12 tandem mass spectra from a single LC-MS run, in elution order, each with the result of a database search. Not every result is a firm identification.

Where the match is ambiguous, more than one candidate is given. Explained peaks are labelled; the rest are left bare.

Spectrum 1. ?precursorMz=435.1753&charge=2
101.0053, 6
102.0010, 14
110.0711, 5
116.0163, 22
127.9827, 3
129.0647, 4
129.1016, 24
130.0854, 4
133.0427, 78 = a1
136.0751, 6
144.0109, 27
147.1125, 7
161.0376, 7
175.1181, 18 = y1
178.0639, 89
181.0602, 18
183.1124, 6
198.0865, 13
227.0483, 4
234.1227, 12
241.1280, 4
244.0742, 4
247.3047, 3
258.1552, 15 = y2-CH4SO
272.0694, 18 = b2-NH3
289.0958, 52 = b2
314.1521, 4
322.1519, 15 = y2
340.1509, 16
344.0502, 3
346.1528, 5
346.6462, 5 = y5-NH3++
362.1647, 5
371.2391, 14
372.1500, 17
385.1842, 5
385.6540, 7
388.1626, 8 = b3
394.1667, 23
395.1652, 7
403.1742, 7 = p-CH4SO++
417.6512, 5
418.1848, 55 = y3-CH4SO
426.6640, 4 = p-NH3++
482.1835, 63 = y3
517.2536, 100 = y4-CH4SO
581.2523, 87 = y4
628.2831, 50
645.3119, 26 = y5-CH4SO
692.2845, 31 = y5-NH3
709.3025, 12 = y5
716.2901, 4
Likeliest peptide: C[+57.0215]QVC[+57.0215]M[+15.9949]R (very high)

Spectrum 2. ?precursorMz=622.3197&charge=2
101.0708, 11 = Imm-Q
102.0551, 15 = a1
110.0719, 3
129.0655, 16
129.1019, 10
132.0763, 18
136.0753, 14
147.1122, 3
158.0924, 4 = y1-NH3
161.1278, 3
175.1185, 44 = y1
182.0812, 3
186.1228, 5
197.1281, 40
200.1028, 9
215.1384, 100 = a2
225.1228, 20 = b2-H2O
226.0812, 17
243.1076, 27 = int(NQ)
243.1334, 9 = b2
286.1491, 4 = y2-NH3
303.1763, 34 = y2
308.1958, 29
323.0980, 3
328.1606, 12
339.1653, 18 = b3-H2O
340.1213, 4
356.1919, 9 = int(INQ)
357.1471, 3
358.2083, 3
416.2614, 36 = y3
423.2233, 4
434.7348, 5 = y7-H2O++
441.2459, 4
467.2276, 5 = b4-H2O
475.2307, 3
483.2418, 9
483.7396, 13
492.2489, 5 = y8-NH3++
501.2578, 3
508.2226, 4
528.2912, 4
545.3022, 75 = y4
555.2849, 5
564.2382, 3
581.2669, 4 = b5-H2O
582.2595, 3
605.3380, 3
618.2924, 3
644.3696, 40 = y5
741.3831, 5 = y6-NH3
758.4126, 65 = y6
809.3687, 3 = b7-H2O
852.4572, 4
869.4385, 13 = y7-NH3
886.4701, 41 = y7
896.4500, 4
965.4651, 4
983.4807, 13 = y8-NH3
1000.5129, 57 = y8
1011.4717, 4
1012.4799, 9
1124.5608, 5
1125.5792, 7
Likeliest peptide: EINQNVEIQR with an M+1 precursor (high)

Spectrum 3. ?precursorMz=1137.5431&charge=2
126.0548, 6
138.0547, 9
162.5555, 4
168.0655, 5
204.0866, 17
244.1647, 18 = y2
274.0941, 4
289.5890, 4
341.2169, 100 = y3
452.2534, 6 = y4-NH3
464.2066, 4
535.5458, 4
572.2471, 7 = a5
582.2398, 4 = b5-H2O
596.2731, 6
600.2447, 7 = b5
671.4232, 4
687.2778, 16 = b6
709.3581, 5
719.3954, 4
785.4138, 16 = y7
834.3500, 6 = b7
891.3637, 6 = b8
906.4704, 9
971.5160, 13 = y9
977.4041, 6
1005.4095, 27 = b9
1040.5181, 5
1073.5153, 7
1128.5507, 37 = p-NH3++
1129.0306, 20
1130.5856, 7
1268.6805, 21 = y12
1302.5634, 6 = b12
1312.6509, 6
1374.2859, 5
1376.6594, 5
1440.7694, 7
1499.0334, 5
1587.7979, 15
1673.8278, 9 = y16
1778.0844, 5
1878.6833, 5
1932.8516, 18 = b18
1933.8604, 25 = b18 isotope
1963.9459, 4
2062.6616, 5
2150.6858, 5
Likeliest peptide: METTHSFGNPSISVSTQQPPK with an M+1 precursor (high)

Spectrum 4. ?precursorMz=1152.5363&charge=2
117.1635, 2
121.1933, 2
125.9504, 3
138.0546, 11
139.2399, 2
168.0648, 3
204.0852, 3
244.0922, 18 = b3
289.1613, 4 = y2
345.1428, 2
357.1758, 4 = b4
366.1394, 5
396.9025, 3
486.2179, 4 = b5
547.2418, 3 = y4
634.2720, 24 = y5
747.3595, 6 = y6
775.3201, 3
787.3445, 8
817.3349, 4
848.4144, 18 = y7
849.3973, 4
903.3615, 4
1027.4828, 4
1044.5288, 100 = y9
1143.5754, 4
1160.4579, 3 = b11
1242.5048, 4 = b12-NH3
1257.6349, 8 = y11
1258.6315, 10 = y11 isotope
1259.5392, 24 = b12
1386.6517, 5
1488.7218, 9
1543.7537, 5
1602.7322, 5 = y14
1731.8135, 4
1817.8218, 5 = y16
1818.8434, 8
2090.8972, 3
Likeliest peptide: DGALESQDTENVPVTLSEENR with an M+1 precursor (high)

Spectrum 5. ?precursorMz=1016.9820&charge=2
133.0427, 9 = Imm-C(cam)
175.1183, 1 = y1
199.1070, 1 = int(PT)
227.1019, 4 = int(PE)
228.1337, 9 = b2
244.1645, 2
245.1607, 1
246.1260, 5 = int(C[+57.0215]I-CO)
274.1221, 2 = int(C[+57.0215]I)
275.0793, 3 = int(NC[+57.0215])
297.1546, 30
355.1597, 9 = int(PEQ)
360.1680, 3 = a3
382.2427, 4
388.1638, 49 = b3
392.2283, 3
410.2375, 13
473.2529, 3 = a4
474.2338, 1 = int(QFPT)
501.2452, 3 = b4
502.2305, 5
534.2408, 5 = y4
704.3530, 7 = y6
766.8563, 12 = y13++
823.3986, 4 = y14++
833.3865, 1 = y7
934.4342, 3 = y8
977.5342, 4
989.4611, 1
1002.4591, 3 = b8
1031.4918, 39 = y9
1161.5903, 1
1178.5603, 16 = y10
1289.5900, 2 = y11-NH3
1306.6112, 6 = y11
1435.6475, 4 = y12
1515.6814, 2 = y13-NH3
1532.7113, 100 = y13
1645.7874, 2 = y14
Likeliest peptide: INC[+57.0215]IPEQFPTEGIC[+57.0215]AQR (very high)

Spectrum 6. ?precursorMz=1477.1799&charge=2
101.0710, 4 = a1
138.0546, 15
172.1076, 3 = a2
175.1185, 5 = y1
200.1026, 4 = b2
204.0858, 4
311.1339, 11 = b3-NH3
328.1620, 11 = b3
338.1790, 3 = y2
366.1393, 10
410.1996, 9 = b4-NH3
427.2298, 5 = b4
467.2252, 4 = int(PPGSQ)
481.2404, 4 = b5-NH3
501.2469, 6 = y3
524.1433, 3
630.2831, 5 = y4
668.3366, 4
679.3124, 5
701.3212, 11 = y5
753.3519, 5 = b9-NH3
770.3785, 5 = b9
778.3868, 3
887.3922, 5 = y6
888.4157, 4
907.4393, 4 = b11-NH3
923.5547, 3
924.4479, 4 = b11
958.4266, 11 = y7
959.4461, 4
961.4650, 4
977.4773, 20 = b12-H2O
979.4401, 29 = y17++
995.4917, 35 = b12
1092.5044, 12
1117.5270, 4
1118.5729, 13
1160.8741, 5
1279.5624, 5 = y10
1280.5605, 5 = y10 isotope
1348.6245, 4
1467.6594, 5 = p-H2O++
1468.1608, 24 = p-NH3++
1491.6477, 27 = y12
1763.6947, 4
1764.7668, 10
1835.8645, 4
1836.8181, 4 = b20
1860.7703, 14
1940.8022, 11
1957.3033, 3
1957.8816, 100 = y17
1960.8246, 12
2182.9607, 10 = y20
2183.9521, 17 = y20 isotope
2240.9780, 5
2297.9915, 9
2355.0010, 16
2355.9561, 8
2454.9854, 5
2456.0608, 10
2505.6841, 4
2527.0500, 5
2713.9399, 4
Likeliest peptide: QAQVATGGGPGAPPGSQPDYSAAWAEYYR with an M+1 precursor (low); else QAQVATGGGPGAPPGSQ[+0.9840]PDYSAAWAEYYR (very low)
The extra dalton could be deamidation or an isotope peak.

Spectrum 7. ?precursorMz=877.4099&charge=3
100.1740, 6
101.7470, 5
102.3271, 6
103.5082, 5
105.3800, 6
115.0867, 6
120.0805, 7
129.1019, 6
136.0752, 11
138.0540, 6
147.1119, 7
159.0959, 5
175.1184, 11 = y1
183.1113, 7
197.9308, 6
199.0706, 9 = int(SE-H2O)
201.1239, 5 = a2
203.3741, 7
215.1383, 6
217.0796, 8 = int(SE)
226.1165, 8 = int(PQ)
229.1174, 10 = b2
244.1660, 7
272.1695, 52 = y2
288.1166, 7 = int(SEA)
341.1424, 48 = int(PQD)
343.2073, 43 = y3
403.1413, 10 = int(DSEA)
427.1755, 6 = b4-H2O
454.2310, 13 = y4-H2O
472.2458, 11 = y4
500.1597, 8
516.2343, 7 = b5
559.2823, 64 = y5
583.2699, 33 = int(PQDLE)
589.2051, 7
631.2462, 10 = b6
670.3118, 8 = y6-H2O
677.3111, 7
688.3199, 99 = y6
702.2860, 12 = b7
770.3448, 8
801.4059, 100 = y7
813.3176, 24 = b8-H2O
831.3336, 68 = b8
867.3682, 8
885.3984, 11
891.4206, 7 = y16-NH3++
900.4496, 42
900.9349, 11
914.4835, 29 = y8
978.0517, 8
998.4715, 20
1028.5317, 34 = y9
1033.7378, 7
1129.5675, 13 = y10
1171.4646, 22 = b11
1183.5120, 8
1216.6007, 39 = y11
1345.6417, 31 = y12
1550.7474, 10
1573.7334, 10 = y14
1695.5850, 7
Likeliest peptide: LDSEADAEPQDLESTNLLESEAPR with an M+1 precursor (high)

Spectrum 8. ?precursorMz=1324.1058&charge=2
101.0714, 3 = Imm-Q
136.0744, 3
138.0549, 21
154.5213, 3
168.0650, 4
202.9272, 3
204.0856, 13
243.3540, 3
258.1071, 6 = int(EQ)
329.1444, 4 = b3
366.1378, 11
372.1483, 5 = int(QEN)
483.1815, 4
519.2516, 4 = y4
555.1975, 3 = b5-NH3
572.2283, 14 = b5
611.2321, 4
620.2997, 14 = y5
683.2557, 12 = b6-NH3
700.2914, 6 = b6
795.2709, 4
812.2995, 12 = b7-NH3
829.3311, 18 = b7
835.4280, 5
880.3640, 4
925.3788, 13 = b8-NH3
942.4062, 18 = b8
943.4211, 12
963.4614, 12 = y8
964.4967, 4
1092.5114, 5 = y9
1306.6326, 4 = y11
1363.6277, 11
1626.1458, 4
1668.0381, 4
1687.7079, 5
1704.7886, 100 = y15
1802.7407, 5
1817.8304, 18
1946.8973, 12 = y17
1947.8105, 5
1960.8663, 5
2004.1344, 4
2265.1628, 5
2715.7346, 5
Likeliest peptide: AEQENQELPDEGTLEETLTNETR with an M+1 precursor (high)

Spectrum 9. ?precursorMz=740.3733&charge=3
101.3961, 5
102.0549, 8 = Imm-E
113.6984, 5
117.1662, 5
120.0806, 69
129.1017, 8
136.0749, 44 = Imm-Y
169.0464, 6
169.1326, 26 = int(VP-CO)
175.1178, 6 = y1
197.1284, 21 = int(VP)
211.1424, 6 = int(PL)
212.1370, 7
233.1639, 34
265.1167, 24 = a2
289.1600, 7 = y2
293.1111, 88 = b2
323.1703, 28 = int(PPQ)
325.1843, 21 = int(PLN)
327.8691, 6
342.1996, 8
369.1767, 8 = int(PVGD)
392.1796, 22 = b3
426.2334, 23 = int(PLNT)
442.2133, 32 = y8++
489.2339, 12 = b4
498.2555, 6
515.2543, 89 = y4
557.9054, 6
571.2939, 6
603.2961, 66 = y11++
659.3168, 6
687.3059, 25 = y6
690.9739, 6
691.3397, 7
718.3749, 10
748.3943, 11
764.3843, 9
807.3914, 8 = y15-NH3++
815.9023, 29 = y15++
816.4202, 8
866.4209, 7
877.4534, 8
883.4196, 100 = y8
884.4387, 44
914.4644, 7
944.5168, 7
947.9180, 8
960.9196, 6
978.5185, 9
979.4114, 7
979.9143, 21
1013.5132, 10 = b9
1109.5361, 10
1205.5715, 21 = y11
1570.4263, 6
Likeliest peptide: YEVPVPLNTPPQPVGDPENR with an M+1 precursor (moderate); else YEVPVPLN[+0.9840]TPPQPVGDPENR (very low)

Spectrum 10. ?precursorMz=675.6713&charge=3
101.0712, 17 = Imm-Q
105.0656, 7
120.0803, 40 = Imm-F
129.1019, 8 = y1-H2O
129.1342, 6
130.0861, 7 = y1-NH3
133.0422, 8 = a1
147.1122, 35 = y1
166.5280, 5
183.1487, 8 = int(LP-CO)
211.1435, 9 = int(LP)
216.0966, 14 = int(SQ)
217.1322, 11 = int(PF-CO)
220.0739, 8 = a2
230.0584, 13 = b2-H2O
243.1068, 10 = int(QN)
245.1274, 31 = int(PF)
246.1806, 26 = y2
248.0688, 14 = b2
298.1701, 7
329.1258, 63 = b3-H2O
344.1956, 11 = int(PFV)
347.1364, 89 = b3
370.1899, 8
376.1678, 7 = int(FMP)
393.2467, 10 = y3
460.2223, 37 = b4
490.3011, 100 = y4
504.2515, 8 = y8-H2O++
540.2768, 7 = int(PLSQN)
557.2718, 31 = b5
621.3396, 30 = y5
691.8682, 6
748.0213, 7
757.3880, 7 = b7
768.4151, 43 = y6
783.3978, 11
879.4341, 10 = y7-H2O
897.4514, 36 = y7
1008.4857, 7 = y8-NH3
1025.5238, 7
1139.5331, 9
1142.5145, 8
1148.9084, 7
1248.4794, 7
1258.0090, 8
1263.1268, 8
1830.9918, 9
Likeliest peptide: C[+57.0215]SVLPLSQNQEFMPFVK with an M+1 precursor (high)

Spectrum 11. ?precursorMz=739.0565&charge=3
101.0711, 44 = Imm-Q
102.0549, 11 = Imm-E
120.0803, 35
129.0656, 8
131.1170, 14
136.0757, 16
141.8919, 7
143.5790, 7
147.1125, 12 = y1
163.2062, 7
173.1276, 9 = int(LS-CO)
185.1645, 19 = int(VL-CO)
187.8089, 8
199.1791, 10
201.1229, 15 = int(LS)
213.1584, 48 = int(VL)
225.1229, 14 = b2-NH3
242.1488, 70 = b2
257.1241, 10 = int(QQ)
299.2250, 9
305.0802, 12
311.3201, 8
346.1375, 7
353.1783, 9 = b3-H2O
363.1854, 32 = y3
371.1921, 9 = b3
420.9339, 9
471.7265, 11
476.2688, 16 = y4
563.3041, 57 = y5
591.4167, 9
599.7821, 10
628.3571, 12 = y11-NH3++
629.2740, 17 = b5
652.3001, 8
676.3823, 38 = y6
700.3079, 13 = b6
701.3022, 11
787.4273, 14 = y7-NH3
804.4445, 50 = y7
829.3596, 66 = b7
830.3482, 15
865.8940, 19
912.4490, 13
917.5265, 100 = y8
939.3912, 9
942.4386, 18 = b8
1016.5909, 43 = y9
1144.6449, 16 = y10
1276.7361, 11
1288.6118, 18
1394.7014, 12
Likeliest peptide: LQEEEAELQQVLQLSLTDK with an M+1 precursor (high)

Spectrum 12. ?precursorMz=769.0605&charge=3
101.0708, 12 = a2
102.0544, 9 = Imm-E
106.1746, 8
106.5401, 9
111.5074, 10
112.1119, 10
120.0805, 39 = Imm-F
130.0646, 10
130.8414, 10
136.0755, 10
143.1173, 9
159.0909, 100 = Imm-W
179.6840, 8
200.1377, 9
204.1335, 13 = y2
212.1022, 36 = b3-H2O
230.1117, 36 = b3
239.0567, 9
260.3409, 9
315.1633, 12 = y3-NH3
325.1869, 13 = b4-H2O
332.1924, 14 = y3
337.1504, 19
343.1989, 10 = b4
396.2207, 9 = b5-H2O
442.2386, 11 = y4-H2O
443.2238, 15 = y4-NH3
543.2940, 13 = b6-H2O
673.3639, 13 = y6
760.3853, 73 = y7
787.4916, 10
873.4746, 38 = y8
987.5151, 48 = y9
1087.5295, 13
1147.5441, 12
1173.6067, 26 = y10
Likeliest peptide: GATLAFLNDEVWNLSNVQQGK with an M+1 precursor (high)

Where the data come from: Derived from Homo sapiens. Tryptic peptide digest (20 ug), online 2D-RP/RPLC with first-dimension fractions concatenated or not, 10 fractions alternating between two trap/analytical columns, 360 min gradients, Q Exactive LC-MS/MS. Conditions of this sample: fraction: 05. Digestion protease: trypsin. Precursors were fragmented using HCD.